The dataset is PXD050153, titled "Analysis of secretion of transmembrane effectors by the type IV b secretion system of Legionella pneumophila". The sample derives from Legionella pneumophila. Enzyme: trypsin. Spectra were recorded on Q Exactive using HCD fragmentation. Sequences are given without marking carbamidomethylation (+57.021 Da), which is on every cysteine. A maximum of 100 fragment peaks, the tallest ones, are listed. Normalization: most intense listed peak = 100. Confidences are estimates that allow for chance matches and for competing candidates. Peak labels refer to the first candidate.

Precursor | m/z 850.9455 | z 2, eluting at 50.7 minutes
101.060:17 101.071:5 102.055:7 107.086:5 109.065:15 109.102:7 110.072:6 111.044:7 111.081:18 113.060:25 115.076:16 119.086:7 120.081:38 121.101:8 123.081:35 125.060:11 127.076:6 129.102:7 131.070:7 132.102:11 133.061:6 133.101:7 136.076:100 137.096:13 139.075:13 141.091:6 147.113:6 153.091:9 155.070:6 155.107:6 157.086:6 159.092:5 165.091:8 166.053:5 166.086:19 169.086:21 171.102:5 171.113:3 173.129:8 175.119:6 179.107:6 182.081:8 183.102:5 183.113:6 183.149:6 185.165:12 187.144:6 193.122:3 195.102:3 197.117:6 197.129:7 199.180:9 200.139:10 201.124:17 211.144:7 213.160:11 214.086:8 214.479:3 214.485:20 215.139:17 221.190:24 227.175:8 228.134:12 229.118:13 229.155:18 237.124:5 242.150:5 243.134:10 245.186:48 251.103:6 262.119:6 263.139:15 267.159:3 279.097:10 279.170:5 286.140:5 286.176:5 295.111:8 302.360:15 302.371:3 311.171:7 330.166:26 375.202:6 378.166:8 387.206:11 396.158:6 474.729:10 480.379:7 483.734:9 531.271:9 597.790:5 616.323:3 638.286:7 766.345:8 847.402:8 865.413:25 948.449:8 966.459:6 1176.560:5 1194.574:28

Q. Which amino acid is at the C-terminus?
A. Leucine or isoleucine, i.e. L/I.

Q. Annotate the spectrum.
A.
132.102 y1
245.186 y2
295.111 b2
396.158 b3
638.286 b5
766.345 b6
865.413 b7
966.459 b8
1194.574 b10
227.175 y2-H2O
847.402 b7-H2O
948.449 b8-H2O
1176.560 b10-H2O
330.166 TLD internal
378.166 DYV internal
101.071 Imm-Q
102.055 Imm-E
120.081 Imm-F
136.076 Imm-Y

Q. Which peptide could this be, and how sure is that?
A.
* FM[Oxidation]TLEQVTLDYVLL	99%

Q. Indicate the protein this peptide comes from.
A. Periplasmic chaperone PpiD (JBJ86_07665, A0AAN5PJ34), residues 218 to 231.

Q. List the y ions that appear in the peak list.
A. y1 and y2.

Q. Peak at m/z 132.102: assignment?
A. The ion y1 accounts for m/z 132.102: the last residue (L), charge 1+.

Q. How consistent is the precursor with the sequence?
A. Theoretical m/z 850.9444; mass error +1.3 ppm.